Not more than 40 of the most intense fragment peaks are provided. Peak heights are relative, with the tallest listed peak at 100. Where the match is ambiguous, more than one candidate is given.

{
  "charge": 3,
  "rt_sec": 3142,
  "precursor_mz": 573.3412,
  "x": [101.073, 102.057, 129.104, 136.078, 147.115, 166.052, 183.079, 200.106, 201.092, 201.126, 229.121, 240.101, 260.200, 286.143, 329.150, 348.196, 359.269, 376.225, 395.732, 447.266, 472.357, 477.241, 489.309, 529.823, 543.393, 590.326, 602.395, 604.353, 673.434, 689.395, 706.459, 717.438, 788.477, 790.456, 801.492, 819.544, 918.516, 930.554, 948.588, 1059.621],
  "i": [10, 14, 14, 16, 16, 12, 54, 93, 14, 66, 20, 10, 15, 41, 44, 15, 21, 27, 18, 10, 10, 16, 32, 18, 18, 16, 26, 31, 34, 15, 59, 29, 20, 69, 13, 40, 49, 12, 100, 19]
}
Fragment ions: y(1) at 147.115, y(4) at 376.225, y(5) at 489.309, y(6) at 602.395, y(7) at 673.434, y(8) at 801.492, b(5) at 604.353, b(6) at 717.438, b(7) at 788.477, y(1)-H2O at 129.104, y(2)-NH3 at 201.126, internal AEQ at 329.150, internal AYL at 348.196, immonium Q at 101.073, immonium E at 102.057, immonium Y at 136.078
Peptide: KQAYLLAEQAILGTAK (firm, 99%)
Mods: none
Theoretical neutral mass: 1716.9774 Da
Explained intensity: 35%
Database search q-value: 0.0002
Order taken from the database: K1-L5, G13-A15

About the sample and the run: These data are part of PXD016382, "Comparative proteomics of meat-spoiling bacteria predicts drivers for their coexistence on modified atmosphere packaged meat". The sample: material: bacterial cells; medium: meat simulation medium; time: exponential growth phase. Digestion enzyme: trypsin. The fragmentation method was HCD, and the measurements were made on Q Exactive HF-X.